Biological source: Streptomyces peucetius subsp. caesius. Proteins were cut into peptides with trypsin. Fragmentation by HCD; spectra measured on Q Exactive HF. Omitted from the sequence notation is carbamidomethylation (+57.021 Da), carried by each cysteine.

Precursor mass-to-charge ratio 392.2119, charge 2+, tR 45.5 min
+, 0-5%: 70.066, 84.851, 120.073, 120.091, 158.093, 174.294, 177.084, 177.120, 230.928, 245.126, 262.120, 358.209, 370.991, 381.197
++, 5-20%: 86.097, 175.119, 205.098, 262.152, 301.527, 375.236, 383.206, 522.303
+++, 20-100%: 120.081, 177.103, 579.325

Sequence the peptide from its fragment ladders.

From precursor m/z 392.2119 and charge 2+, the neutral mass comes to 782.409 Da.

y ladder (C-terminus first), start = water + proton (19.018):
y1 175.119: +156.101 = R
y2 262.152: +87.033 = S
y3 375.236: +113.084 = L/I
y4 522.303: +147.067 = F
y5 579.325: +57.022 = G
Difference between MH+ and the last y ion: 204.09 = perhaps F + G (order unknown)

Start at 1.007 (a proton) and follow the b series from the N-terminus:
b2 205.098: +204.091 = perhaps F + G (order unknown)
b3 262.120: +57.022 = G

That gives (204.091 Da)GFLSR; these steps do not settle the rest. L is written for L/I.

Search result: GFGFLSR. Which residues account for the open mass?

GF weighs 204.090, for the gap of 204.091.
Total: 782.408 Da calculated, 782.409 Da from the precursor.

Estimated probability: 0.99
Fragment ions: 86.097 -> immonium L/I, 120.081 -> immonium F, 158.093 -> y1-NH3, 175.119 -> y1, 177.103 -> a2, 205.098 -> b2, 245.126 -> y2-NH3, 262.120 -> b3, 262.152 -> y2, 358.209 -> y3-NH3, 375.236 -> y3, 383.206 -> prec-H2O^2+, 522.303 -> y4, 579.325 -> y5